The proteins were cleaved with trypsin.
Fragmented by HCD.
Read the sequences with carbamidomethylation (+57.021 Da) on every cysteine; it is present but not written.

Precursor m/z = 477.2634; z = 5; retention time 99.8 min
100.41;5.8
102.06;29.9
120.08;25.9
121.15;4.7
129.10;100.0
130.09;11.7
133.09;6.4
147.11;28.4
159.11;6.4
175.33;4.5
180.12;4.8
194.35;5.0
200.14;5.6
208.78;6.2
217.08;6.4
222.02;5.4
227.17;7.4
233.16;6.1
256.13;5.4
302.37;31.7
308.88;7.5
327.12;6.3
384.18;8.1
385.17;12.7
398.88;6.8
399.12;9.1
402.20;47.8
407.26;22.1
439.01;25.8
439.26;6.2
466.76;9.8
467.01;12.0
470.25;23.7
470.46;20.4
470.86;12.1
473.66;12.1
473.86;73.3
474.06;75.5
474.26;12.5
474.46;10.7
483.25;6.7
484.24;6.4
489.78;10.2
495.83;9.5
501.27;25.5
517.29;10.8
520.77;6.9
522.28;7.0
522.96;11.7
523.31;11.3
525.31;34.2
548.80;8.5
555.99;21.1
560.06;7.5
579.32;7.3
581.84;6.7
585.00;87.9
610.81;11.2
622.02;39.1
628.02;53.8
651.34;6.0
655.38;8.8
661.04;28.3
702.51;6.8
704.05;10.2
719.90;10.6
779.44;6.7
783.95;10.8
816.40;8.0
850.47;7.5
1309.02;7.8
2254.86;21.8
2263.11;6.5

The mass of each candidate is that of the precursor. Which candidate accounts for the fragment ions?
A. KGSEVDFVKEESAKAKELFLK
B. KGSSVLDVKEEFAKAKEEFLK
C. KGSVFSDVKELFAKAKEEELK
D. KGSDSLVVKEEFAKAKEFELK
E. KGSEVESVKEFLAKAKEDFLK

E, that is, KGSEVESVKEFLAKAKEDFLK. Looking at matched b and y ions, we get 7 for A, 4 for B, 6 for C, 3 for D and 22 for E.

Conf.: 99%
Peaks accounted for:
m/z 102.06: immonium E
m/z 120.08: immonium F
m/z 129.10: y1-H2O
m/z 130.09: y1-NH3
m/z 147.11: y1
m/z 200.14: internal-AK
m/z 217.08: internal-SE
m/z 256.13: b3-NH3
m/z 384.18: b4-H2O
m/z 385.17: b4-NH3
m/z 402.20: b4
m/z 407.26: y3
m/z 473.66: precursor-H2O 5+
m/z 473.86: precursor-NH3 5+
m/z 474.06: precursor-NH3 5+ iso1
m/z 474.26: precursor-NH3 5+ iso2
m/z 474.46: precursor-NH3 5+ iso3
m/z 483.25: b5-H2O
m/z 484.24: b5-NH3
m/z 489.78: y8 2+
m/z 501.27: b5
m/z 522.28: y4
m/z 522.96: y13 3+
m/z 525.31: y9 2+
m/z 555.99: y14 3+
m/z 581.84: y10 2+
m/z 585.00: y15 3+
m/z 610.81: b11 2+
m/z 628.02: y16 3+
m/z 651.34: y5
m/z 655.38: y11 2+
m/z 661.04: y17 3+
m/z 704.05: y18 3+
m/z 719.90: y12 2+
m/z 779.44: y6
m/z 783.95: y13 2+
m/z 816.40: b8
m/z 850.47: y7